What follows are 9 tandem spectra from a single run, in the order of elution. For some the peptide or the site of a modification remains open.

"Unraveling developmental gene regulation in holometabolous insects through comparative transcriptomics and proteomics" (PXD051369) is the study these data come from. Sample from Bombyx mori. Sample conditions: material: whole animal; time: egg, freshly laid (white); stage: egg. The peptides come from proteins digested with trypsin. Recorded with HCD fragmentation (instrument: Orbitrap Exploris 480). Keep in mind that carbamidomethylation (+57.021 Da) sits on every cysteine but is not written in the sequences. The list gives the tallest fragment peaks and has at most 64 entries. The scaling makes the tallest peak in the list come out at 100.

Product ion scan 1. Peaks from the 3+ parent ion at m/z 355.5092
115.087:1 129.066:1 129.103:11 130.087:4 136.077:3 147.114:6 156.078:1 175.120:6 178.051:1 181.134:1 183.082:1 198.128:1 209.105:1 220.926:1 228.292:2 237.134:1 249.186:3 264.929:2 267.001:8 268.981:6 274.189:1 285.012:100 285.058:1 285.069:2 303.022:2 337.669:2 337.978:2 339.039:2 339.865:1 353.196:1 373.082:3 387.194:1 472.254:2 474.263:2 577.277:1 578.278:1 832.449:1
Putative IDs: not identified

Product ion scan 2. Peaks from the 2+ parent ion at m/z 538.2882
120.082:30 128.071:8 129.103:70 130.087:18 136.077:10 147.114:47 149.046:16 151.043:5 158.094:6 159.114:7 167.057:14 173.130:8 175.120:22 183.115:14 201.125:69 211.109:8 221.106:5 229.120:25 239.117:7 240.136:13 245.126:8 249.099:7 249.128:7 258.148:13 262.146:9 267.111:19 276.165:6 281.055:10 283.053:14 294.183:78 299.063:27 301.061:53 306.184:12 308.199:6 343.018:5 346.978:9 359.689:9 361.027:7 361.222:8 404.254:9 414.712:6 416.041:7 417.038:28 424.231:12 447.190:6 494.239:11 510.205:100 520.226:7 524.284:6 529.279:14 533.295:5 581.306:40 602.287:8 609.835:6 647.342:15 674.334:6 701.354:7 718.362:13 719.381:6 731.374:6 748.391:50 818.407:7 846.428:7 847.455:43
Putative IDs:
1) EVVTNEKEK, probability 95%
PTMs: none
Calculated monoisotopic mass: 1074.5557 Da
Protein match: Transcription factor BTF3 (101747148, A0A8R2C9N9)
Peak labels:
mz,ion
147.114,y1
404.254,y3
533.295,y4
647.342,y5
748.391,y6
847.455,y7
424.231,y7^2
229.120,b2
129.103,y1-H2O
130.087,y1-NH3
258.148,y2-H2O
731.374,y6-NH3
211.109,b2-H2O
201.125,a2
529.279,parent-H2O^2
Looks chimeric with: HEEKQDQHGYVSR [z=3] - y1 175.120, b2 267.111, y3 361.222, y4 524.284, y5 581.306, y7 846.428

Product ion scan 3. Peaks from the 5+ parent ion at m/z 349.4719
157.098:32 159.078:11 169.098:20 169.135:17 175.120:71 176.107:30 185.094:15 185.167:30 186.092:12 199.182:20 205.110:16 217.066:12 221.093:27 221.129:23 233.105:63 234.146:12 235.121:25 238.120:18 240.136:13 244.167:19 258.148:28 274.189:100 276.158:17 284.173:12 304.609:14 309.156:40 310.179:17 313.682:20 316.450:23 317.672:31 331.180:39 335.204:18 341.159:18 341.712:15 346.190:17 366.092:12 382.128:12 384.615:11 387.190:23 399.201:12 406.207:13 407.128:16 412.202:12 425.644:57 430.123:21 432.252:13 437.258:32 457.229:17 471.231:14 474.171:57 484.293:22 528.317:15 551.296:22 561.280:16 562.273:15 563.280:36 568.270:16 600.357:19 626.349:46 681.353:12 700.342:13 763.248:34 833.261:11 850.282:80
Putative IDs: unknown

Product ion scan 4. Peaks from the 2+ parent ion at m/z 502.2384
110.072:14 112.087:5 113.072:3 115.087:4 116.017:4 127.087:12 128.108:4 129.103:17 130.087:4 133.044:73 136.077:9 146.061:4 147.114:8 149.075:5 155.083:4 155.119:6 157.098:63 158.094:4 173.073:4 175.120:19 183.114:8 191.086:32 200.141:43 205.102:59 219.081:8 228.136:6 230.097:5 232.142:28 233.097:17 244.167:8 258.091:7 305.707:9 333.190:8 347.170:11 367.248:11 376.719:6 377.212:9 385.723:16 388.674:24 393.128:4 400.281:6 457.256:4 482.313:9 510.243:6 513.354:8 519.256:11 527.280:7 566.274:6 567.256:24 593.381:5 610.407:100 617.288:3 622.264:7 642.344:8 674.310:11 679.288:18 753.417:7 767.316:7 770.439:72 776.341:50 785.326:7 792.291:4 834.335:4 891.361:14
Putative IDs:
1) NLPCADSAR, probability 85%
PTMs: only the fixed ones
Calculated monoisotopic mass: 1002.4553 Da
Protein match: Uncharacterized protein (A0A8R2M3P1)
Peak labels:
mz,ion
175.120,y1
333.190,y3
519.256,y5
679.288,y6
776.341,y7
388.674,y7^2
228.136,b2
158.094,y1-NH3
200.141,a2
112.087,imm. R-NH3
133.044,imm. C(cam)
Looks chimeric with: TMCPIRPK [z=2] - y1 147.114, b2 233.097, y2 244.167, b3 393.128, y4 513.354, y5 610.407, y6 770.439

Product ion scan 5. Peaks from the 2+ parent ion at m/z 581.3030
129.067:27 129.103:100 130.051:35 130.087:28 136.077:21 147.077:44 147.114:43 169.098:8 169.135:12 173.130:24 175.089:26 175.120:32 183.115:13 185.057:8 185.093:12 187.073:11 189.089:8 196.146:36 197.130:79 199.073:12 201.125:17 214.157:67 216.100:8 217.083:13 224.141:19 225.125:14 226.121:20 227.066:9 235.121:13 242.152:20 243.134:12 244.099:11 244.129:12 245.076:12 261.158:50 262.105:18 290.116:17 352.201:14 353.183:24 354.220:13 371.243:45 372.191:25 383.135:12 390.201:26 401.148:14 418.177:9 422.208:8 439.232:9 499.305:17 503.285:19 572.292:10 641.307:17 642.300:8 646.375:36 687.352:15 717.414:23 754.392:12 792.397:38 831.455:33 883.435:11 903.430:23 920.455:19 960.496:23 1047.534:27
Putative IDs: not identified

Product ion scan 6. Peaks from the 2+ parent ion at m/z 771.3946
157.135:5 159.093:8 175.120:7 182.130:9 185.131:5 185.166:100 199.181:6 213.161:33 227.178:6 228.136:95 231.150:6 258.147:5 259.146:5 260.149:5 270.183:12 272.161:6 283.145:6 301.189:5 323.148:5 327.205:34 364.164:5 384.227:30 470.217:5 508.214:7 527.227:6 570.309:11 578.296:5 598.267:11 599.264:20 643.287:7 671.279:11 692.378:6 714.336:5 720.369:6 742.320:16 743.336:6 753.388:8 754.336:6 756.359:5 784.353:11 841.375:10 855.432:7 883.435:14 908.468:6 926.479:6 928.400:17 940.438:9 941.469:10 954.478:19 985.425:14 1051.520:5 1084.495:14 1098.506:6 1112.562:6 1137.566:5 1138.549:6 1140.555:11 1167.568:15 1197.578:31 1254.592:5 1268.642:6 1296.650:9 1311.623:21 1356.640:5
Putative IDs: no confident match

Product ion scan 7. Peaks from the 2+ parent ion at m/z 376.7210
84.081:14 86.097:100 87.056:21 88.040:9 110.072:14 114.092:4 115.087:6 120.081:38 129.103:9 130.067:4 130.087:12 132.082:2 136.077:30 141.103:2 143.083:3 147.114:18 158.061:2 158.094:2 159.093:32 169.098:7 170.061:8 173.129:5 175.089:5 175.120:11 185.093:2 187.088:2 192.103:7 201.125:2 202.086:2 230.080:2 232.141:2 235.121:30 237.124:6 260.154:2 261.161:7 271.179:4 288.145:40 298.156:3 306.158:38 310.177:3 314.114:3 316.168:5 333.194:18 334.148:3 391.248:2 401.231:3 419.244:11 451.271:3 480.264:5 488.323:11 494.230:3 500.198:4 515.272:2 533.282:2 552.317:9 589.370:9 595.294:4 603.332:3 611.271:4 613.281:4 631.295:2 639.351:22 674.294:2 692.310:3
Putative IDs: none found

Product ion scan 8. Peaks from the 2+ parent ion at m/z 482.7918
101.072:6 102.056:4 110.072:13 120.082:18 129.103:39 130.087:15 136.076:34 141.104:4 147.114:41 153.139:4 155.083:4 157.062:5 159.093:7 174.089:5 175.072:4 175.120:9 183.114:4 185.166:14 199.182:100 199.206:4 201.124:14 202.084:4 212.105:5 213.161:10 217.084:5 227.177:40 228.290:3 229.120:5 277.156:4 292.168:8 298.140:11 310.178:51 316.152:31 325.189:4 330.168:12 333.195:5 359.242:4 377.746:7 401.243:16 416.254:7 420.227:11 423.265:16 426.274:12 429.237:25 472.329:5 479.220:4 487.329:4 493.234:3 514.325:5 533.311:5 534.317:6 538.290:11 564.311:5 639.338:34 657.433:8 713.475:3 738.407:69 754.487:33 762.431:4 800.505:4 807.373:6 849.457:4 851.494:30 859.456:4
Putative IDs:
1) ILVTDIYK, probability 99%
PTMs: none
Calculated monoisotopic mass: 963.5641 Da
Protein match: Peptidase M20 dimerisation domain-containing protein (A0A8R2APB7)
Peak labels:
mz,ion
147.114,y1
310.178,y2
423.265,y3
538.290,y4
639.338,y5
738.407,y6
851.494,y7
227.177,b2
129.103,y1-H2O
130.087,y1-NH3
292.168,y2-H2O
199.182,a2
183.114,internal-VT-H2O
185.166,internal-LV-CO
201.124,internal-VT
213.161,internal-LV
217.084,internal-TD
229.120,internal-DI
277.156,internal-IY
298.140,internal-VTD-H2O
316.152,internal-VTD
330.168,internal-TDI
429.237,internal-LVTD
493.234,internal-TDIY
136.076,imm. Y
Looks chimeric with: GGPPGLGIGLK [z=2] - b3 212.105, y5 487.329, y7 657.433, y8 754.487

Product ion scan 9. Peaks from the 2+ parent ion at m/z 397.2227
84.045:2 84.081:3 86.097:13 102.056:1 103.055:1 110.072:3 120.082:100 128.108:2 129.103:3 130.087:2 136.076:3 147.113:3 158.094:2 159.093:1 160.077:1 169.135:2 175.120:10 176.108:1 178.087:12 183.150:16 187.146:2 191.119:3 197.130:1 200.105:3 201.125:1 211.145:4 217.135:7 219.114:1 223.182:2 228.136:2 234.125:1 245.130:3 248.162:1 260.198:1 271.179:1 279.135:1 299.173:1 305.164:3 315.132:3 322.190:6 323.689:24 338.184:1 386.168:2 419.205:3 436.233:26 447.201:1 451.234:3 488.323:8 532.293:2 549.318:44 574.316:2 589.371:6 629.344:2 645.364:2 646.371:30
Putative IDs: no confident match